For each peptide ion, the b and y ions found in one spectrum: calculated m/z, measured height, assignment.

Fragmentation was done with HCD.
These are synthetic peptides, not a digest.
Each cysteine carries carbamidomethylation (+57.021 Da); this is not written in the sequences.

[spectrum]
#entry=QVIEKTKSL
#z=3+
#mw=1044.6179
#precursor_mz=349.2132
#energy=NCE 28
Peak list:
m=705.414;h=1.00 y6
m=576.372;h=0.93 y5
m=409.753;h=0.86 y7 2+
m=448.277;h=0.81 y4
m=457.769;h=0.74 b8 2+
m=132.102;h=0.47 y1
m=219.134;h=0.47 y2
m=347.229;h=0.44 y3
m=353.211;h=0.37 y6 2+
m=288.689;h=0.21 y5 2+
m=459.287;h=0.12 y8 2+
m=818.498;h=0.09 y7
m=228.134;h=0.07 b2
m=414.253;h=0.07 b7 2+
m=224.642;h=0.05 y4 2+
m=699.404;h=0.05 b6

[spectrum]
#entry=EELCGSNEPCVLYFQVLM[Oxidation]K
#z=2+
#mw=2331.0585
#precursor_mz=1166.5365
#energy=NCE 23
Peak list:
m=1413.727;h=1.00 y11
m=919.346;h=0.79 b8
m=944.491;h=0.50 y7
m=781.428;h=0.43 y6
m=980.952;h=0.40 y16 2+
m=1037.494;h=0.38 y17 2+
m=1057.575;h=0.37 y8
m=407.232;h=0.34 y3
m=634.359;h=0.26 y5
m=294.148;h=0.19 y2
m=506.301;h=0.19 y4
m=1388.582;h=0.17 b12
m=1275.498;h=0.15 b11
m=532.207;h=0.10 b4
m=676.261;h=0.10 b6
m=790.304;h=0.10 b7
m=1542.770;h=0.10 y12
m=1551.645;h=0.09 b13
m=900.937;h=0.07 y15 2+
m=1656.812;h=0.07 y13
m=1156.643;h=0.05 y9
m=1800.866;h=0.05 y15
m=147.113;h=0.04 y1
m=372.177;h=0.04 b3
m=589.229;h=0.03 b5
m=1316.674;h=0.03 y10
m=707.367;h=0.02 y11 2+
m=1176.430;h=0.02 b10
m=1743.844;h=0.02 y14
m=259.092;h=0.01 b2
m=1698.714;h=0.01 b14

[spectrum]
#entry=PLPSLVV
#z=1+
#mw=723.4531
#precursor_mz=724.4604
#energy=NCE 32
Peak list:
m=514.324;h=1.00 y5
m=607.381;h=0.31 b6
m=508.313;h=0.30 b5
m=211.144;h=0.26 b2
m=395.229;h=0.17 b4
m=217.155;h=0.05 y2
m=308.197;h=0.05 b3
m=330.239;h=0.04 y3
m=627.408;h=0.04 y6

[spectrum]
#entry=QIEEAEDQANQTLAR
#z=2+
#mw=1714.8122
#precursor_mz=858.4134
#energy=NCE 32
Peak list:
m=1474.677;h=1.00 y13
m=1016.512;h=0.96 y9
m=1145.555;h=0.90 y10
m=1216.592;h=0.89 y11
m=901.485;h=0.88 y8
m=773.426;h=0.62 y7
m=1345.634;h=0.55 y12
m=702.389;h=0.53 y6
m=460.288;h=0.30 y4
m=246.156;h=0.27 y2
m=175.119;h=0.26 y1
m=242.150;h=0.26 b2
m=359.240;h=0.21 y3
m=588.346;h=0.20 y5
m=371.193;h=0.15 b3
m=500.235;h=0.07 b4
m=1587.761;h=0.03 y14
m=700.315;h=0.02 b6
m=815.342;h=0.02 b7

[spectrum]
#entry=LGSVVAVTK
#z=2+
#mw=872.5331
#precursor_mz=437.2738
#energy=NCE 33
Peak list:
m=760.456;h=1.00 y8
m=517.334;h=0.74 y5
m=418.266;h=0.54 y4
m=171.113;h=0.53 b2
m=248.160;h=0.50 y2
m=147.113;h=0.39 y1
m=703.435;h=0.39 y7
m=347.229;h=0.33 y3
m=357.213;h=0.29 b4
m=258.145;h=0.18 b3
m=616.403;h=0.17 y6
m=456.282;h=0.05 b5
m=527.319;h=0.05 b6
m=380.732;h=0.04 y8 2+
m=626.387;h=0.02 b7
m=259.171;h=0.01 y5 2+

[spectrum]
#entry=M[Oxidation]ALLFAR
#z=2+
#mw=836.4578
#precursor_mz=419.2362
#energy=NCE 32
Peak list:
m=506.309;h=1.00 y4
m=619.393;h=0.66 y5
m=393.224;h=0.58 y3
m=690.430;h=0.36 y6
m=219.080;h=0.28 b2
m=175.119;h=0.26 y1
m=332.164;h=0.21 b3
m=246.156;h=0.15 y2

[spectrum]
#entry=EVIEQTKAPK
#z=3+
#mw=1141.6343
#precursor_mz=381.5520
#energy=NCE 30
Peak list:
m=244.166;h=1.00 y2
m=401.227;h=0.88 y7 2+
m=457.769;h=0.81 y8 2+
m=315.203;h=0.64 y3
m=544.345;h=0.61 y5
m=672.404;h=0.57 y6
m=801.446;h=0.50 y7
m=147.113;h=0.32 y1
m=443.298;h=0.23 y4
m=336.706;h=0.18 y6 2+
m=272.676;h=0.10 y5 2+
m=229.118;h=0.08 b2
m=507.303;h=0.03 y9 2+
m=222.152;h=0.01 y4 2+

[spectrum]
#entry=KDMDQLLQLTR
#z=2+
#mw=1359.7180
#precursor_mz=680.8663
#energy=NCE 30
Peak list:
m=630.393;h=1.00 y5
m=1232.630;h=0.98 y10
m=871.536;h=0.95 y7
m=490.197;h=0.66 b4
m=1117.603;h=0.66 y9
m=517.309;h=0.64 y4
m=743.477;h=0.63 y6
m=986.563;h=0.61 y8
m=389.251;h=0.40 y3
m=244.129;h=0.39 b2
m=175.119;h=0.38 y1
m=276.167;h=0.27 y2
m=375.170;h=0.23 b3
m=731.339;h=0.21 b6
m=844.423;h=0.15 b7
m=618.255;h=0.10 b5
m=972.482;h=0.09 b8
m=1085.566;h=0.04 b9
m=1186.614;h=0.03 b10

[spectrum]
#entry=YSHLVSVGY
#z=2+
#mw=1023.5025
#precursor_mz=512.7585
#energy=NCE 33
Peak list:
m=182.081;h=1.00 y1
m=239.103;h=0.79 y2
m=388.162;h=0.41 b3
m=501.246;h=0.31 b4
m=600.314;h=0.20 b5
m=687.346;h=0.16 b6
m=843.436;h=0.06 b8
m=786.414;h=0.03 b7

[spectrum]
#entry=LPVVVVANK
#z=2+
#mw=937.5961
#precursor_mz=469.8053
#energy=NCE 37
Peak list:
m=629.398;h=1.00 y6
m=332.193;h=0.57 y3
m=530.330;h=0.52 y5
m=431.261;h=0.48 y4
m=728.466;h=0.46 y7
m=261.156;h=0.45 y2
m=211.144;h=0.40 b2
m=413.263;h=0.24 y8 2+
m=147.113;h=0.17 y1
m=310.213;h=0.12 b3
m=825.519;h=0.10 y8
m=409.281;h=0.07 b4
m=508.349;h=0.04 b5

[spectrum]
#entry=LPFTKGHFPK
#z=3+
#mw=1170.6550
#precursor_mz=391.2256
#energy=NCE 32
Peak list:
m=244.166;h=1.00 y2
m=481.266;h=0.56 y8 2+
m=814.457;h=0.42 y7
m=585.314;h=0.37 y5
m=147.113;h=0.35 y1
m=391.234;h=0.32 y3
m=407.732;h=0.31 y7 2+
m=713.409;h=0.31 y6
m=529.793;h=0.30 y9 2+
m=961.525;h=0.18 y8
m=357.208;h=0.14 y6 2+
m=211.144;h=0.08 b2
m=528.293;h=0.07 y4
m=264.650;h=0.05 y4 2+
m=513.282;h=0.05 b9 2+
m=293.161;h=0.04 y5 2+